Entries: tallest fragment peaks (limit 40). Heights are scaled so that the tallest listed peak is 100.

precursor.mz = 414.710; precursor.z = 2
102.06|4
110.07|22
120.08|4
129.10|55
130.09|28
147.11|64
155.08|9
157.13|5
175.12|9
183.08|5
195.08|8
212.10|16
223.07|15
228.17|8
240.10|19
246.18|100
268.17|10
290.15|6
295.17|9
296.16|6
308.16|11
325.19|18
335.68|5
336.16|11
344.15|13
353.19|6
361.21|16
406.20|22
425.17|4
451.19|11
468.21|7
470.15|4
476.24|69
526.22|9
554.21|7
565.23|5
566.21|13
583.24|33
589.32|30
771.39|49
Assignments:
147.11 → y1 +K
246.18 → y2 +V
361.21 → y3 +D
476.24 → y4 +D
589.32 → y5 +I
295.17 → y5^2+
771.39 → y7 +E(-18.01)A
240.10 → b3 +GE(-18.01)A
353.19 → b4 +I
468.21 → b5 +D
583.24 → b6 +D
129.10 → y1-H2O
130.09 → y1-NH3
228.17 → y2-H2O
565.23 → b6-H2O
212.10 → a3
325.19 → a4
406.20 → precursor-NH3^2+
155.08 → int. E(-18.01)A-CO
183.08 → int. E(-18.01)A
296.16 → int. E(-18.01)AI
344.15 → int. IDD
First choice: GE(-18.01)AIDDVK
Match probability: 85%
Could also be: anything else (prob. 15%)
Modifications: dehydration on E2
Monoisotopic mass: 827.4025 Da
Bonds covered: 6 of 7
Protein: CO-methylating acetyl-CoA synthase (DEACI_1304, A0A8S0WGF2)
Organism: Acididesulfobacillus acetoxydans
Neutral mass: 827.405 Da
Order taken from the database: E2-A3

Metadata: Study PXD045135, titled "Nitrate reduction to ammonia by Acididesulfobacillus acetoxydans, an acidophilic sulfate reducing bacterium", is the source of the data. Derived from Acididesulfobacillus acetoxydans. Sample details: strain: DSM 29876; material: cells; medium: anoxic basal medium with glycerol and yeast extract; time: mid-exponential phase; treatment: nitrate as electron acceptor (20 mM nitrate). Digestion was done with trypsin. The fragmentation method was HCD, and the measurements were made on Orbitrap Exploris 480.